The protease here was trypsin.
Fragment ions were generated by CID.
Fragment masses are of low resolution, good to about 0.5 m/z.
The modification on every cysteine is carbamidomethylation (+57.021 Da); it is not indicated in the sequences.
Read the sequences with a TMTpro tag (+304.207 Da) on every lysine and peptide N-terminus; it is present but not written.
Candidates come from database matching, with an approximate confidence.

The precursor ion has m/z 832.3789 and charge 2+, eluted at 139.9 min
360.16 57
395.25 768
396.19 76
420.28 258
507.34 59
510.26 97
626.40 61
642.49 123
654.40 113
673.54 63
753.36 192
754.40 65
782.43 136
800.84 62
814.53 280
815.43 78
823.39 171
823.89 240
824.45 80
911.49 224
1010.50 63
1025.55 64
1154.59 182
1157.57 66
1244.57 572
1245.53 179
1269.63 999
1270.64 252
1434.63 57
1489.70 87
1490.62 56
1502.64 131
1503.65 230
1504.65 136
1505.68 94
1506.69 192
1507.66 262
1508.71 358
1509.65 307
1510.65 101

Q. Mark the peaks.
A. [(395.25, "y3"), (510.26, "y4"), (753.36, "y6"), (1010.50, "y8"), (1157.57, "y9"), (1244.57, "y10"), (420.28, "b1"), (507.34, "b2"), (654.40, "b3"), (782.43, "b4"), (911.49, "b5"), (1025.55, "b6"), (1154.59, "b7"), (1269.63, "b8"), (1489.70, "b10"), (626.40, "a3"), (823.39, "p-H2O^2"), (396.19, "y3 M+1"), (1245.53, "y10 M+1"), (1270.64, "b8 M+1"), (1490.62, "b10 M+1")]

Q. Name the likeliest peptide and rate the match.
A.
#1 DSFQENEDGYR, secure, 99%